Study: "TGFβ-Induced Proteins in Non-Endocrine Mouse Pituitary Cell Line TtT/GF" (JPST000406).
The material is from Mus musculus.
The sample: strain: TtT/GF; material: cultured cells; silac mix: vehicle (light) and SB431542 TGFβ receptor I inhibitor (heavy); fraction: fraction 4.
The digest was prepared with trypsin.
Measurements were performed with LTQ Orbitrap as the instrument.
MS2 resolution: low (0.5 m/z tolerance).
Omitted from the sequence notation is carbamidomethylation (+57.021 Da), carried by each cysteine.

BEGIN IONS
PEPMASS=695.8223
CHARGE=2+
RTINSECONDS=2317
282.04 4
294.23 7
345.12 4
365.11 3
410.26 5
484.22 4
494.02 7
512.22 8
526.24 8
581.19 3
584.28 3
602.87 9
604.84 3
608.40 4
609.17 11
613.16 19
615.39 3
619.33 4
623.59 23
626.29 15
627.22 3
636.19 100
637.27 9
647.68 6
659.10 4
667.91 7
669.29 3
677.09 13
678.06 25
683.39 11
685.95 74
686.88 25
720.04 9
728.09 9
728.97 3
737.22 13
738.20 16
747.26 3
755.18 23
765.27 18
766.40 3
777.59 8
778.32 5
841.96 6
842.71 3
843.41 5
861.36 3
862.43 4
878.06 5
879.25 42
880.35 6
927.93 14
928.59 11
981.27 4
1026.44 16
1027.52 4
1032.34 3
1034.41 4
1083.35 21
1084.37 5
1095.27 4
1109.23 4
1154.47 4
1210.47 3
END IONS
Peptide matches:
#1 SGYGFNEPEQTR(+6) - near certain, 99%
Mods: a heavy SILAC label on R12
Chemical formula: C53[13C]6H85N17O22
Share of listed intensity explained: 54%
Bond coverage: 9 of 11
Precursor neutral mass: 1389.630 Da
Order not shown by the fragments: S1-G2, P8-E9
Annotated peaks: 282.04: y2; 410.26: y3; 636.19: y5; 765.27: y6; 879.25: y7; 1026.44: y8; 1083.35: y9; 623.59: y10(2+); 365.11: b4; 512.22: b5; 626.29: b6; 755.18: b7; 981.27: b9; 1109.23: b10; 1210.47: b11; 619.33: y5-NH3; 747.26: y6-H2O; 861.36: y7-H2O; 862.43: y7-NH3; 494.02: b5-H2O; 609.17: b6-NH3; 737.22: b7-H2O; 738.20: b7-NH3; 484.22: a5; 627.22: b6 iso1; 637.27: y5 iso1; 766.40: y6 iso1; 880.35: y7 iso1; 1027.52: y8 iso1; 1084.37: y9 iso1